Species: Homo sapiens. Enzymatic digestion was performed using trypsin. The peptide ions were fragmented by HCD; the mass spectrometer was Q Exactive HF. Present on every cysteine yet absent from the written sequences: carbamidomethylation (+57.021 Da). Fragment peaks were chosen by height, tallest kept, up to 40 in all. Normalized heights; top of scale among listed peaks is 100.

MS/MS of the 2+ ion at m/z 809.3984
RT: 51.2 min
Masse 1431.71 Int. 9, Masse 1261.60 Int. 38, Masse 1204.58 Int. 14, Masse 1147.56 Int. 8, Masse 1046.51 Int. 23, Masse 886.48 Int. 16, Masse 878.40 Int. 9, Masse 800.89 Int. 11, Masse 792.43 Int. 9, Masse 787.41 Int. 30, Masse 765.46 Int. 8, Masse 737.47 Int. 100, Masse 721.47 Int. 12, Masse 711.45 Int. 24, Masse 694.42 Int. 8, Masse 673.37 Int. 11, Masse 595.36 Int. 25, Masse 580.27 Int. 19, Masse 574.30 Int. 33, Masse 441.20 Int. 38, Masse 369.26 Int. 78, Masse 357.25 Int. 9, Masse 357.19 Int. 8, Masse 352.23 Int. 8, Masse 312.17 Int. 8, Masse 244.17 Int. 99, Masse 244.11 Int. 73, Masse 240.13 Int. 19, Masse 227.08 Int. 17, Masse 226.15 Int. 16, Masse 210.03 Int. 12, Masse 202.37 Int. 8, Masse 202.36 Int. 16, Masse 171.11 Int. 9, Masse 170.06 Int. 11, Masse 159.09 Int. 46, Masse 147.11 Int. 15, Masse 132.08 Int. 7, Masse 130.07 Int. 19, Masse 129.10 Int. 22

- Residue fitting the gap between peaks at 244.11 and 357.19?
  Peak-to-peak difference 113.08; matches leucine or isoleucine (L/I), residue mass 113.08.

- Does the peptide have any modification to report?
  None.

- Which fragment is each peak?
  147.11 = y1 +K, 244.17 = y2 +P, 357.25 = y3 +I, 574.30 = y5 +GC, 673.37 = y6 +V, 787.41 = y7 +N, 886.48 = y8 +V, 1046.51 = y9 +C, 1147.56 = y10 +T, 1204.58 = y11 +G, 1261.60 = y12 +G, 1431.71 = y14 +GL, 244.11 = b2 +WG, 357.19 = b3 +L, 129.10 = y1-18, 226.15 = y2-18, 800.89 = prec-17^2, 171.11 = GL internal, 159.09 = imm. W

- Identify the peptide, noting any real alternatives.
  WGLGGTCVNVGCIPK
Posterior probability: 99%

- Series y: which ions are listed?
  y1, y2, y3, y5, y6, y7, y8, y9, y10, y11, y12 and y14.

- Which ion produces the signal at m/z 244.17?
  The peak at m/z 244.17 is assigned to y2, which represents the last 2 residues (PK), charge 1+.

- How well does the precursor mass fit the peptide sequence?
  That is an error of +1.2 ppm, since the calculated m/z is 809.3974.

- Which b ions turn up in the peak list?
  b2 and b3.